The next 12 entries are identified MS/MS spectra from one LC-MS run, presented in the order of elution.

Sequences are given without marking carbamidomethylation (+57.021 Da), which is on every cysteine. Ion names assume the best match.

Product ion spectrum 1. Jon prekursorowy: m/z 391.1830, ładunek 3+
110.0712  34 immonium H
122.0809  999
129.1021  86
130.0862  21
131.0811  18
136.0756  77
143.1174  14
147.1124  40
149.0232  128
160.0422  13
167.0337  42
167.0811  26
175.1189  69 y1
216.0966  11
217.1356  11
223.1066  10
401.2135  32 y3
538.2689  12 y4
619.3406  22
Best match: EMMNKHPER, high, 90%
Mods: none
Calculated monoisotopic mass: 1170.5274 Da
Precursor mass error: -0.2 ppm
Cleavages seen: 3 of 8

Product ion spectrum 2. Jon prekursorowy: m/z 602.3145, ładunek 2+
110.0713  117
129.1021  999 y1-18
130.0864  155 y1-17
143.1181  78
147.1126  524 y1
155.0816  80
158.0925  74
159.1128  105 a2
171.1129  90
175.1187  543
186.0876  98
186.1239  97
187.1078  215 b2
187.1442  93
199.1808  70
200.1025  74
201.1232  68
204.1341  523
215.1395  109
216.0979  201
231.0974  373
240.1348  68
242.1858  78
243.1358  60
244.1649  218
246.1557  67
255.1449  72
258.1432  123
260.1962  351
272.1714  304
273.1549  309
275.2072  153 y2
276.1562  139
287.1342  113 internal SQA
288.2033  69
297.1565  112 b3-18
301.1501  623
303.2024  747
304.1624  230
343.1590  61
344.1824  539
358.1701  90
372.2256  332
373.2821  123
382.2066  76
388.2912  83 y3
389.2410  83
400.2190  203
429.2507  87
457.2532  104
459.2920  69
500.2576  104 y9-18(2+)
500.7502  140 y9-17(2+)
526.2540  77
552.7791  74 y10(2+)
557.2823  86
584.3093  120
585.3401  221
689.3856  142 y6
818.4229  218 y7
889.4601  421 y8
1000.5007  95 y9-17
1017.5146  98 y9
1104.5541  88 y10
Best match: VSQAEADDIKK, very high, 99%
Mods: none
Calculated monoisotopic mass: 1202.6143 Da
Precursor mass error: +0.1 ppm
Cleavages seen: 8 of 10

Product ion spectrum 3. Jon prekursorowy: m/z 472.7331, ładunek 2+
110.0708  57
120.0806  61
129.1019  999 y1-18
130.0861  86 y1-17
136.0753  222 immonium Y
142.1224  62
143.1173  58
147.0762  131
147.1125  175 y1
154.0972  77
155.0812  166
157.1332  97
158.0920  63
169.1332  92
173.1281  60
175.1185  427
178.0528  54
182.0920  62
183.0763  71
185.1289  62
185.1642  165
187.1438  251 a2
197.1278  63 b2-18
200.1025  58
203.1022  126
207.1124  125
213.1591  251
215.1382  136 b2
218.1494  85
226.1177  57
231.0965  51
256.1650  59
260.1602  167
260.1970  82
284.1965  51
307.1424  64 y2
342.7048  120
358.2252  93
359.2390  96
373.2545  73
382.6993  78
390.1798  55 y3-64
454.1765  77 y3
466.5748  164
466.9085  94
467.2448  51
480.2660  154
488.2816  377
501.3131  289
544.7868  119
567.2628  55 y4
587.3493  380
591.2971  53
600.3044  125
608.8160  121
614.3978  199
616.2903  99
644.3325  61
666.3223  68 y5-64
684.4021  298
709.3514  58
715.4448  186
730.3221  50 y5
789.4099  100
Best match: ITYIM(ox)CK, high, 90%
Mods: oxidation on M5
Calculated monoisotopic mass: 943.4507 Da
Precursor mass error: +1.0 ppm
Cleavages seen: 5 of 6
Likely interfering peptide: GSNPVDVVR, 2+, precursor 471.75. Ions: y1 175.1185, y3 373.2545, y4 488.2816, y5 587.3493, y6 684.4021

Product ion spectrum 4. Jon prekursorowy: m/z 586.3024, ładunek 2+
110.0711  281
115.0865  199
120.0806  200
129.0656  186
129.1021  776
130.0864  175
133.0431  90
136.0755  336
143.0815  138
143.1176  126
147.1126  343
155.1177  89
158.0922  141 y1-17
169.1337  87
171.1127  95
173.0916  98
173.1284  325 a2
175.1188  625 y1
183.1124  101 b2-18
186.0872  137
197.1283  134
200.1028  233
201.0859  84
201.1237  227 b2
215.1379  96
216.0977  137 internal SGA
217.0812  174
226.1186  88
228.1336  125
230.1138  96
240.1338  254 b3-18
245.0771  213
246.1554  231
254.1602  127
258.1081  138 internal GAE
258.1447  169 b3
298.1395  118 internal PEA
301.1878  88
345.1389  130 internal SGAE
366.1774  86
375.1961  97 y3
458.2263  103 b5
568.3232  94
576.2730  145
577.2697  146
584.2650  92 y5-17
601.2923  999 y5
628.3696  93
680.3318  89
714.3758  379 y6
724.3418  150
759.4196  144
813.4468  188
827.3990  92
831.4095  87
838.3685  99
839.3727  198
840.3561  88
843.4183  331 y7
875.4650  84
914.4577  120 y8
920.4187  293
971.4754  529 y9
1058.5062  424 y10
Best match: LSGAELPEAER, very high, 99%
Mods: none
Calculated monoisotopic mass: 1170.5881 Da
Precursor mass error: +1.9 ppm
Cleavages seen: 8 of 10

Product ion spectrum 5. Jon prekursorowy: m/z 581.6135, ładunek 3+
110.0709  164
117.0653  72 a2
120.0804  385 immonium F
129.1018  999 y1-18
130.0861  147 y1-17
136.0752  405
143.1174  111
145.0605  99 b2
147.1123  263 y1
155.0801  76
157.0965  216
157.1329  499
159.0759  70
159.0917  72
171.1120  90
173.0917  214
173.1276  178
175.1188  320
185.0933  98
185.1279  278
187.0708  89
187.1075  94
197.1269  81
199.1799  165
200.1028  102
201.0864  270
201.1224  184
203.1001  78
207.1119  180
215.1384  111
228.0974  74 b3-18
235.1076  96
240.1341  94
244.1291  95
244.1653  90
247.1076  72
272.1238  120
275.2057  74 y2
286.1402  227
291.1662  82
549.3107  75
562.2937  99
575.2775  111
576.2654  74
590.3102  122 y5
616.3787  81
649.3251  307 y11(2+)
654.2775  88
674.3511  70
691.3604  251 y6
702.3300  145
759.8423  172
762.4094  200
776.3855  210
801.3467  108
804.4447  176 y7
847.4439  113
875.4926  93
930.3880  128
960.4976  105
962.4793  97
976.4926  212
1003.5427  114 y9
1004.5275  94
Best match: SGTEAFM(ox)AQLTGEEKK, very high, 99%
Mods: oxidation on M7
Calculated monoisotopic mass: 1741.8193 Da
Precursor mass error: -0.3 ppm
Cleavages seen: 8 of 15

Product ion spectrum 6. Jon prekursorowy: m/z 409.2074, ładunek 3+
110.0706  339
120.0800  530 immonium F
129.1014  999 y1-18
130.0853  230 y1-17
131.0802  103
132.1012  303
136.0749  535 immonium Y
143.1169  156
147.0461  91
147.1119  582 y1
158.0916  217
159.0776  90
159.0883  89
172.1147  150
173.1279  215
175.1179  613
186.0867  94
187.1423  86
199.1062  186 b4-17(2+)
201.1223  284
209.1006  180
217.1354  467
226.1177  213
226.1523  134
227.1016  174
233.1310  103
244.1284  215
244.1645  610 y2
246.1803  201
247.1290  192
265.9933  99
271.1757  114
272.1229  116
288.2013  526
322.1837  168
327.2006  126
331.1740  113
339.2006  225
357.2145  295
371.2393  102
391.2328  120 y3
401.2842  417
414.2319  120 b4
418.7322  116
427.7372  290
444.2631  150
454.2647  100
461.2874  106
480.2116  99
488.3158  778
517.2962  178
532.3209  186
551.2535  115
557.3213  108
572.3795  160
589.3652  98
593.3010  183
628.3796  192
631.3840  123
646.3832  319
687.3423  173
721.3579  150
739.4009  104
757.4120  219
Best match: KVDAEEYFPK, high, 90%
Mods: none
Calculated monoisotopic mass: 1224.6027 Da
Precursor mass error: -1.9 ppm
Cleavages seen: 4 of 9

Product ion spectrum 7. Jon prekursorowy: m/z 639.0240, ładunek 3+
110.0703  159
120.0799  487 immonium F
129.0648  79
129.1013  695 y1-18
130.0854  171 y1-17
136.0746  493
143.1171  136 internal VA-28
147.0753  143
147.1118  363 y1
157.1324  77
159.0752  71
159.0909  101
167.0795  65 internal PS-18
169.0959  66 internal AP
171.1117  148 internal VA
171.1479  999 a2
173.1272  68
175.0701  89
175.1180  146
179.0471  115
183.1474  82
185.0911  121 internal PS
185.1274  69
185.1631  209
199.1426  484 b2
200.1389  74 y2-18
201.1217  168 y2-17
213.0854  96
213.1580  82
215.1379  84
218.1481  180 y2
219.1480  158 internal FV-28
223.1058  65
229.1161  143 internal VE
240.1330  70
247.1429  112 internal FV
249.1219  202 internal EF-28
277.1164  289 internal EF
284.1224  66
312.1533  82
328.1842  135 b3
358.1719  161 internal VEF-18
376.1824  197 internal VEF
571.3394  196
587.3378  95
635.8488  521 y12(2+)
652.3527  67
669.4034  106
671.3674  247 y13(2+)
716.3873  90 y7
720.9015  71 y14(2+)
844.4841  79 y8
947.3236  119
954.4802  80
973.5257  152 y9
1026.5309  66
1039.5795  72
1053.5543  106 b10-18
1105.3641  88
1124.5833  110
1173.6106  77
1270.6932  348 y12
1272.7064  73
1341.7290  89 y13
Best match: VVEFVAPSIEKEQAAVAK, very high, 99%
Mods: none
Calculated monoisotopic mass: 1914.0462 Da
Precursor mass error: +2.1 ppm
Cleavages seen: 10 of 17

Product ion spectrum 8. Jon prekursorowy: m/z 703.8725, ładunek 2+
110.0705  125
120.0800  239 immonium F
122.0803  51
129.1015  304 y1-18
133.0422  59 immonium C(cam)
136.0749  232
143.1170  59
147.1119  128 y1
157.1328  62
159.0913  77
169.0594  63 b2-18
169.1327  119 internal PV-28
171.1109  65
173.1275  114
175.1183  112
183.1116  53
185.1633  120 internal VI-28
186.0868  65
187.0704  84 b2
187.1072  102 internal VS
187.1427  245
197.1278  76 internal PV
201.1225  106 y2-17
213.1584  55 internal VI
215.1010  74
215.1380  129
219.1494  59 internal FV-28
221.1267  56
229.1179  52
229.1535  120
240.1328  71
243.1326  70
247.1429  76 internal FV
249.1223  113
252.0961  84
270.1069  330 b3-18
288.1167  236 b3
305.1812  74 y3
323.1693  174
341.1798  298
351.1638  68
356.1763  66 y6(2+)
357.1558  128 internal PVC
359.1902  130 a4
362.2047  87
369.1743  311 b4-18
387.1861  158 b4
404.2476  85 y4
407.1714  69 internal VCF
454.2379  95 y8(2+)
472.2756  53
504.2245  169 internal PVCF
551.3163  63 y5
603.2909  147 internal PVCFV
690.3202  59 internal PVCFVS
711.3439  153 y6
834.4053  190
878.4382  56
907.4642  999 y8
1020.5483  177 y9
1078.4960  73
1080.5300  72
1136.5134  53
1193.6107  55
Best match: EGTVIPVCFVSAK, very high, 99%
Mods: only the fixed ones
Calculated monoisotopic mass: 1405.7275 Da
Precursor mass error: +2.1 ppm
Cleavages seen: 9 of 12

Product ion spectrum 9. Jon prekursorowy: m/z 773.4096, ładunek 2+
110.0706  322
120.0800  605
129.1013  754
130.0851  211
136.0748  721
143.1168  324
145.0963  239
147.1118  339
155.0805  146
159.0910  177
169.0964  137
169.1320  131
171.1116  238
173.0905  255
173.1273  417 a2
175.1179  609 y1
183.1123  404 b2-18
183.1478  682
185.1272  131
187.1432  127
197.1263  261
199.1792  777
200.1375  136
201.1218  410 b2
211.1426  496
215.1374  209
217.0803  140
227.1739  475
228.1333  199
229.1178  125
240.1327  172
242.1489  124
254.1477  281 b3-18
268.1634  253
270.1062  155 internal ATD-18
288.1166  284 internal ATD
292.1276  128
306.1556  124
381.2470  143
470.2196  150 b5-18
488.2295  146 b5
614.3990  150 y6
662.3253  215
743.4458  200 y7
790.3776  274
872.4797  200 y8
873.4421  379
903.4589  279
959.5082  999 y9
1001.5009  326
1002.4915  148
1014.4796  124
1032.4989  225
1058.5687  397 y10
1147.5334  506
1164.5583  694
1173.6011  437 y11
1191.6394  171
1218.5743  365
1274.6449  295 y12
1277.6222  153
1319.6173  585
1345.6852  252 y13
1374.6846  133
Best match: VTATDVSEEALAIAR, very high, 99%
Mods: none
Calculated monoisotopic mass: 1544.8046 Da
Precursor mass error: +0.0 ppm
Cleavages seen: 9 of 14

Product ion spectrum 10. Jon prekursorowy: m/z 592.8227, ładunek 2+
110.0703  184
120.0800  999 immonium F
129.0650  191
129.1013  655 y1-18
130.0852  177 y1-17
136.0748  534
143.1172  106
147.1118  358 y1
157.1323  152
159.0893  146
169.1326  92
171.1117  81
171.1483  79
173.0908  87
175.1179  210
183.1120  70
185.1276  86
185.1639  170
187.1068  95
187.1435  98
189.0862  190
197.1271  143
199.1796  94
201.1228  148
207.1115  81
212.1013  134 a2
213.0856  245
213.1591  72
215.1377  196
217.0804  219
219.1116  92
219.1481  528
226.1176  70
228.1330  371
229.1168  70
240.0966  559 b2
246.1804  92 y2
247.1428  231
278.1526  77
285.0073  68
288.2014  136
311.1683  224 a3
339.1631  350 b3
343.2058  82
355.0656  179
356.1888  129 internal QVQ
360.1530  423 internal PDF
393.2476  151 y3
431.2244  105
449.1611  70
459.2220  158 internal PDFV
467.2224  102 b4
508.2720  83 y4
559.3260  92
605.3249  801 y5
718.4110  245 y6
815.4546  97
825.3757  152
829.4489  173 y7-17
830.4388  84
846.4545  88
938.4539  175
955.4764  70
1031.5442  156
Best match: (pyro)-QQVQLPDFVK, high, 90%
Mods: cyclisation to pyroglutamate on the N-terminus
Calculated monoisotopic mass: 1183.6237 Da
Precursor mass error: +6.0 ppm
Cleavages seen: 8 of 9

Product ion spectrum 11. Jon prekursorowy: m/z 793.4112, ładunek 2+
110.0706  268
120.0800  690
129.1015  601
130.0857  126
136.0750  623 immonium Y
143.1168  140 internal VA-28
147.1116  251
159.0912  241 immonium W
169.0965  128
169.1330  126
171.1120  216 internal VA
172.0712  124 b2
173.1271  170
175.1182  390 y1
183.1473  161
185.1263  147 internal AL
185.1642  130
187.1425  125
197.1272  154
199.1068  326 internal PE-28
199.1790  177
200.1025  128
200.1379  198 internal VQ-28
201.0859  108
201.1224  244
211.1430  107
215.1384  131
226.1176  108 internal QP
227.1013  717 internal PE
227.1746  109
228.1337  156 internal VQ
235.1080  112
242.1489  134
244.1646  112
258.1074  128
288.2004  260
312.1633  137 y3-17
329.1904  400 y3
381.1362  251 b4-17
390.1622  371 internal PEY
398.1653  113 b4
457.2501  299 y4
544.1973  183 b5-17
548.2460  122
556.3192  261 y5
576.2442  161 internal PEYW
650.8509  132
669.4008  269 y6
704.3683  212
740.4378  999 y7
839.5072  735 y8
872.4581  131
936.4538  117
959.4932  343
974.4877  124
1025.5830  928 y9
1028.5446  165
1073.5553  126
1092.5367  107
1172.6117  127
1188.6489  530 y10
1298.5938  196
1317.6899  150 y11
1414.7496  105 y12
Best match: GNPEYWVALVQPGR, very high, 99%
Mods: none
Calculated monoisotopic mass: 1584.8049 Da
Precursor mass error: +1.9 ppm
Cleavages seen: 11 of 13

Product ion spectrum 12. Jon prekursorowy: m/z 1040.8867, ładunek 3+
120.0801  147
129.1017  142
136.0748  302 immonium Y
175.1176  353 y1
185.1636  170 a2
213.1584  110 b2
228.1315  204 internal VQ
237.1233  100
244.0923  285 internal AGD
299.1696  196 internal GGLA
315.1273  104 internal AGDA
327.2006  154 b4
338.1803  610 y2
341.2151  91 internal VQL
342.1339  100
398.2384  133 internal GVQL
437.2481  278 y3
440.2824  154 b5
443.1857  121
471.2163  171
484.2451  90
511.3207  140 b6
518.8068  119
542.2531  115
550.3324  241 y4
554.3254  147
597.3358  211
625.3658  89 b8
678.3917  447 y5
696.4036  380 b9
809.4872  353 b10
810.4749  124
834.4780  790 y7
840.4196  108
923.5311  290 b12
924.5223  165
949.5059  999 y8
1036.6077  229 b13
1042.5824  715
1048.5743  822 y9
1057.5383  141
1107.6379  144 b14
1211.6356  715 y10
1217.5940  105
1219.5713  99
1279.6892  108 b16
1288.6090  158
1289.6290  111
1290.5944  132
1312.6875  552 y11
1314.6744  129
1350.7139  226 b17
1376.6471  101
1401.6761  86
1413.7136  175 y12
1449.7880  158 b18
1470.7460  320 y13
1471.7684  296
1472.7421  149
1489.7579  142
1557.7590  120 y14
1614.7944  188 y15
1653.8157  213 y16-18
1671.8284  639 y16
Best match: VLGGLAGGAIGGLAGDAVGGSGTTYVDGVQLVYR, very high, 99%
Mods: none
Calculated monoisotopic mass: 3119.6251 Da
Precursor mass error: +4.2 ppm
Cleavages seen: 27 of 33

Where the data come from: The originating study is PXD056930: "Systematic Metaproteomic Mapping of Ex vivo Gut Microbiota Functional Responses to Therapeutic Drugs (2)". Ex vivo fecal microbiota cultured with drugs; proteins trypsin-digested; label-free nanoLC-MS/MS on C18 tip column, 1 h gradient, Orbitrap Exploris 480, DDA top-15 HCD. Conditions of this sample: organism: human gut metagenome; material: feces (ex vivo cultured gut microbiota). Digestion was done with trypsin. Instrument used: Orbitrap Exploris 480. Fragmentation used: HCD.